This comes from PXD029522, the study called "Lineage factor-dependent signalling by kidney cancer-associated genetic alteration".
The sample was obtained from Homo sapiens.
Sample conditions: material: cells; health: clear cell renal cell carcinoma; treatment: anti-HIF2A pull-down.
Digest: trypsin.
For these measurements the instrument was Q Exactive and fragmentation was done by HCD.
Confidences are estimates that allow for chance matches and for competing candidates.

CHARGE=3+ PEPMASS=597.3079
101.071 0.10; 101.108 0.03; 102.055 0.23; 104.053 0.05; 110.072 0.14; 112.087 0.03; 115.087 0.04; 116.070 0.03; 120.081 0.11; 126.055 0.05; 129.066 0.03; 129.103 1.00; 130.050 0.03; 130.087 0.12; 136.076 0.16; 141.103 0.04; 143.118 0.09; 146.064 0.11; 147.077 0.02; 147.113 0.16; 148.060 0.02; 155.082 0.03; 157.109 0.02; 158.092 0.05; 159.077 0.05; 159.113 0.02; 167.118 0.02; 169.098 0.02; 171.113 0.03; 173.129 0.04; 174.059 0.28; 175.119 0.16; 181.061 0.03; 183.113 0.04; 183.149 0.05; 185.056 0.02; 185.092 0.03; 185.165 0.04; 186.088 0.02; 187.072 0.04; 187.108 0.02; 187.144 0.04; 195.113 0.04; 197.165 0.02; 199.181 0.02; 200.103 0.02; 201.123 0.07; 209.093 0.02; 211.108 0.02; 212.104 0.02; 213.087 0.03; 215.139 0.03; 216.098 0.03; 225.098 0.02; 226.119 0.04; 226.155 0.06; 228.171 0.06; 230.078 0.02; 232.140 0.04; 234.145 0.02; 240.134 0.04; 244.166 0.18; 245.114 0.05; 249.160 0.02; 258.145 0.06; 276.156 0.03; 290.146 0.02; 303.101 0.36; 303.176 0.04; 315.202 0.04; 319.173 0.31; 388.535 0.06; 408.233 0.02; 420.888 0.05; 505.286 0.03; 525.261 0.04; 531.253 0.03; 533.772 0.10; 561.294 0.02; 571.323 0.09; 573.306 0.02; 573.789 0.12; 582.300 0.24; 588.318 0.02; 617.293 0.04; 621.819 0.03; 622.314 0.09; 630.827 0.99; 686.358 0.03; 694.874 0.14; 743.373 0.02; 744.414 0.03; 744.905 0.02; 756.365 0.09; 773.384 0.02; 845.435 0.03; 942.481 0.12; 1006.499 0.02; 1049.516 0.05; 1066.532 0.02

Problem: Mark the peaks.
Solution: [(175.119, "y1"), (232.140, "y2"), (319.173, "y3"), (531.253, "y5"), (756.365, "y7"), (1066.532, "y10"), (533.772, "y10++"), (582.300, "y11++"), (630.827, "y12++"), (694.874, "y13++"), (744.414, "y14++"), (174.059, "b1"), (303.101, "b2"), (157.109, "y1-H2O"), (158.092, "y1-NH3"), (209.093, "y4-NH3++"), (1049.516, "y10-NH3"), (525.261, "y10-NH3++"), (573.789, "y11-NH3++"), (622.314, "y12-NH3++"), (686.358, "y13-NH3++"), (621.819, "b11-NH3++"), (146.064, "a1"), (155.082, "int(PG)"), (167.118, "int(PP-CO)"), (185.092, "int(PD-CO)"), (195.113, "int(PP)"), (213.087, "int(PD)"), (226.119, "int(PQ)"), (226.155, "int(KP)"), (228.171, "int(VK)"), (408.233, "int(PPGR)"), (505.286, "int(PPPGR)"), (101.071, "imm Q"), (101.108, "imm K"), (102.055, "imm E"), (104.053, "imm M"), (112.087, "imm R-NH3")]

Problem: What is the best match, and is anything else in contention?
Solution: [+42.0106]-MEVKPPPGRPQPDSGR
Conf.: firm, 99%

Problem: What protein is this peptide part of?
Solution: Heterogeneous nuclear ribonucleoprotein A3 (HNRNPA3, P51991), residues 1 to 16.

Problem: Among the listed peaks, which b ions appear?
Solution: b1 and b2.

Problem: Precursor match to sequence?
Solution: The theoretical value, m/z 597.3053, yields a relative error of +4.3 ppm.